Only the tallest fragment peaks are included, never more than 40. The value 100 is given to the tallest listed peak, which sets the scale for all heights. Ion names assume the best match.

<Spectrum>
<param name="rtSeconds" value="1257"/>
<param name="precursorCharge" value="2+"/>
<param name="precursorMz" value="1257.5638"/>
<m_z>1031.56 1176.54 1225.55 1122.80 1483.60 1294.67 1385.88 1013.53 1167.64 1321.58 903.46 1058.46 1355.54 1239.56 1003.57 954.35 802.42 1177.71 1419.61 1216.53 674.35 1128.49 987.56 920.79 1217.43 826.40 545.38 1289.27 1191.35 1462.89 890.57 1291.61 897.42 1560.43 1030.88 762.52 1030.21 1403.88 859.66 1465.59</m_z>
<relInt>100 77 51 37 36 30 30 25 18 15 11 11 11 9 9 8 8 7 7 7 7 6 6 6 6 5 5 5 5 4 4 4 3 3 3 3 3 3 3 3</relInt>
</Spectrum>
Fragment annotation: {"826.40": "y8", "897.42": "y9", "954.35": "y10", "1483.60": "y15", "920.79": "y18(2+)", "545.38": "b3", "674.35": "b4", "802.42": "b5", "903.46": "b6", "1031.56": "b7", "1128.49": "b8", "1225.55": "b9", "1465.59": "y15-H2O", "1013.53": "b7-H2O", "1294.67": "b10-H3PO4", "1462.89": "b12-H3PO4", "1003.57": "a7"}
Peptide call: (+229.16)-VSEEQTQPPS(+79.97)PAGAGM(+15.99)STAMGR 0.55; (+229.16)-VSEEQTQPPS(+79.97)PAGAGMSTAM(+15.99)GR 0.45
Source protein: Gamma-interferon-inducible protein 16 (IFI16, Q16666) | Position in protein: 144-165 | Measured neutral mass: 2513.113 Da

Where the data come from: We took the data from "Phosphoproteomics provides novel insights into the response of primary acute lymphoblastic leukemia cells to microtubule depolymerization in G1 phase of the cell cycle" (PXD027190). The sample under study is from Homo sapiens. Recorded for this sample: strain: ALL-5 primary acute lymphoblastic leukemia cells; material: cells (G1 phase, elutriated); health: acute lymphoblastic leukemia; medium: Iscove's Modified Dulbecco's Medium with supplements; extract: phosphopeptide enriched (TiO2 and Fe-NTA). Digestion was done with trypsin. Measured on Orbitrap Fusion Lumos. MS2 resolution: low (0.5 m/z tolerance).